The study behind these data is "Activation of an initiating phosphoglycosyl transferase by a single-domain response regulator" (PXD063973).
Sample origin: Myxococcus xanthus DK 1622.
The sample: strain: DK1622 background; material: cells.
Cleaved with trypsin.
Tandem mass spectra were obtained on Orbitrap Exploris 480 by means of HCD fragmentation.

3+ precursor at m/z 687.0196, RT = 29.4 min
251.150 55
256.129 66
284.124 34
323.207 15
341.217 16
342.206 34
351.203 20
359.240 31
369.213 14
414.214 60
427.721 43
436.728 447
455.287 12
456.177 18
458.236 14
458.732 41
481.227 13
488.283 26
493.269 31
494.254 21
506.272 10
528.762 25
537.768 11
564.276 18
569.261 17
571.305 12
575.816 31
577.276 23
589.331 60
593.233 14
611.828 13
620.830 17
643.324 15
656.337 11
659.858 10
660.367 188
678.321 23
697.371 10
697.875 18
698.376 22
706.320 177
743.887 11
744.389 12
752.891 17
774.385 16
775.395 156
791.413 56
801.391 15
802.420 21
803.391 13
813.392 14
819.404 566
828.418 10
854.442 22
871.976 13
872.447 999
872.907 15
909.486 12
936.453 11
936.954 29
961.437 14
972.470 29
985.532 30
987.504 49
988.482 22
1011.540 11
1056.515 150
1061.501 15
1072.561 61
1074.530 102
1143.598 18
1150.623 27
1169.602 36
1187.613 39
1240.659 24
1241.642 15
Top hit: LHYYEIPASLPDATELAR
Estimated confidence: 99%
Molecular formula: C94H143N23O29
Calculated monoisotopic mass: 2058.0422 Da
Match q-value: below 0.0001
Protein's organism: Myxococcus xanthus
Precursor neutral mass: 2058.037 Da
What each peak is: b2+ 251.15; int PAS 256.13; int PDA 284.12; y3+ 359.24; int IPAS 369.21; b3+ 414.21; y8-H2O++ 427.72; y8++ 436.73; int YYE 456.18; b7++ 458.73; y4+ 488.28; y9++ 493.27; b8++ 494.25; b9-H2O++ 528.76; b9++ 537.77; int YYEI 569.26; b4+ 577.28; y5+ 589.33; int HYYE 593.23; y12-H2O++ 611.83; y12++ 620.83; y6+ 660.37; a5+ 678.32; b5+ 706.32; y7+ 775.40; a6+ 791.41; b6-H2O+ 801.39; b6+ 819.40; y8-H2O+ 854.44; y8+ 872.45; y9+ 985.53; b8+ 987.50; b9-H2O+ 1056.52; y10+ 1072.56; b9+ 1074.53; y11+ 1143.60; b10-H2O+ 1169.60; b10+ 1187.61; y12+ 1240.66